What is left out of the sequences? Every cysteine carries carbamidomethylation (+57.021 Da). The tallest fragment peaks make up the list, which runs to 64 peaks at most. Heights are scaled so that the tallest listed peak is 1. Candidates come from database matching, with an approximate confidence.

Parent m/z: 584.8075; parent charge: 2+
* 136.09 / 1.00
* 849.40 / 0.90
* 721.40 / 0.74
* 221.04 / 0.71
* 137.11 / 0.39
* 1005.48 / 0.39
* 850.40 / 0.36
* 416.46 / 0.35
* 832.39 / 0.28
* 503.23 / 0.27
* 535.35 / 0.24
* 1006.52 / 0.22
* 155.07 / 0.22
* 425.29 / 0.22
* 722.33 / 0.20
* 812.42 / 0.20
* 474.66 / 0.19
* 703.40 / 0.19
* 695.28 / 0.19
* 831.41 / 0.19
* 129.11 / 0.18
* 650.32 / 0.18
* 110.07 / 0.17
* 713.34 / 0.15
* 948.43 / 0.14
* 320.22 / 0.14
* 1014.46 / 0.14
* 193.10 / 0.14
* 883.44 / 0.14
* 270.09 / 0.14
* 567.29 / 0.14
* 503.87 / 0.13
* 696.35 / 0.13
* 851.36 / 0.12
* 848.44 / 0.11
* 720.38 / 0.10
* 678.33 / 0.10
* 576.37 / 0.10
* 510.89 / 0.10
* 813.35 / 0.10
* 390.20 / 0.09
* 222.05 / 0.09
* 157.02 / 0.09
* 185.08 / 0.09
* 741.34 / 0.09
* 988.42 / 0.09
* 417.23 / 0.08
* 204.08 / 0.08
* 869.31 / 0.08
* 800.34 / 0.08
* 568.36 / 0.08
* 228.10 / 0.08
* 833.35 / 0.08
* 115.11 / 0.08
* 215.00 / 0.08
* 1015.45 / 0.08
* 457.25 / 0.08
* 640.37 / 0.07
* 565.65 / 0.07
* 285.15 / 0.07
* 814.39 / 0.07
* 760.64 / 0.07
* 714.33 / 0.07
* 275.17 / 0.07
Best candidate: YGVQADR[Label:13C(6)15N(4)]VDK[Label:13C(6)15N(2)]
Match confidence: 99%
Not ruled out: none
Intensity explained: 51%; Organism: Homo sapiens; Residues the ladder does not order: none
Fragment ions:
* 136.09 / 1.00 <unknown>
* 849.40 / 0.90 <y7>
* 721.40 / 0.74 <y6>
* 221.04 / 0.71 <b2>
* 137.11 / 0.39 <unknown>
* 1005.48 / 0.39 <y9>
* 850.40 / 0.36 <y7 isotope>
* 416.46 / 0.35 <unknown>
* 832.39 / 0.28 <y7-NH3>
* 503.23 / 0.27 <y9 2+>
* 535.35 / 0.24 <y4>
* 1006.52 / 0.22 <y9 isotope>
* 155.07 / 0.22 <y1>
* 425.29 / 0.22 <y7 2+>
* 722.33 / 0.20 <y6 isotope>
* 812.42 / 0.20 <unknown>
* 474.66 / 0.19 <unknown>
* 703.40 / 0.19 <unknown>
* 695.28 / 0.19 <unknown>
* 831.41 / 0.19 <y7-H2O>
* 129.11 / 0.18 <unknown>
* 650.32 / 0.18 <y5>
* 110.07 / 0.17 <unknown>
* 713.34 / 0.15 <unknown>
* 948.43 / 0.14 <y8>
* 320.22 / 0.14 <b3>
* 1014.46 / 0.14 <b9>
* 193.10 / 0.14 <a2>
* 883.44 / 0.14 <unknown>
* 270.09 / 0.14 <y2>
* 567.29 / 0.14 <unknown>
* 503.87 / 0.13 <unknown>
* 696.35 / 0.13 <unknown>
* 851.36 / 0.12 <unknown>
* 848.44 / 0.11 <unknown>
* 720.38 / 0.10 <unknown>
* 678.33 / 0.10 <unknown>
* 576.37 / 0.10 <unknown>
* 510.89 / 0.10 <unknown>
* 813.35 / 0.10 <unknown>
* 390.20 / 0.09 <unknown>
* 222.05 / 0.09 <unknown>
* 157.02 / 0.09 <unknown>
* 185.08 / 0.09 <unknown>
* 741.34 / 0.09 <unknown>
* 988.42 / 0.09 <y9-NH3>
* 417.23 / 0.08 <unknown>
* 204.08 / 0.08 <unknown>
* 869.31 / 0.08 <unknown>
* 800.34 / 0.08 <b7>
* 568.36 / 0.08 <unknown>
* 228.10 / 0.08 <unknown>
* 833.35 / 0.08 <y7-NH3 isotope>
* 115.11 / 0.08 <unknown>
* 215.00 / 0.08 <unknown>
* 1015.45 / 0.08 <b9 isotope>
* 457.25 / 0.08 <unknown>
* 640.37 / 0.07 <unknown>
* 565.65 / 0.07 <unknown>
* 285.15 / 0.07 <unknown>
* 814.39 / 0.07 <unknown>
* 760.64 / 0.07 <unknown>
* 714.33 / 0.07 <unknown>
* 275.17 / 0.07 <unknown>

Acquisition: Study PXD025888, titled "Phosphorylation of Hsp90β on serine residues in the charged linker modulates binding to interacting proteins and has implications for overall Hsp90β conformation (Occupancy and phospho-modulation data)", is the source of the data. Sampled organism(s): Homo sapiens. MS/MS acquired on Orbitrap Fusion. Fragment m/z values are accurate only to about 0.5.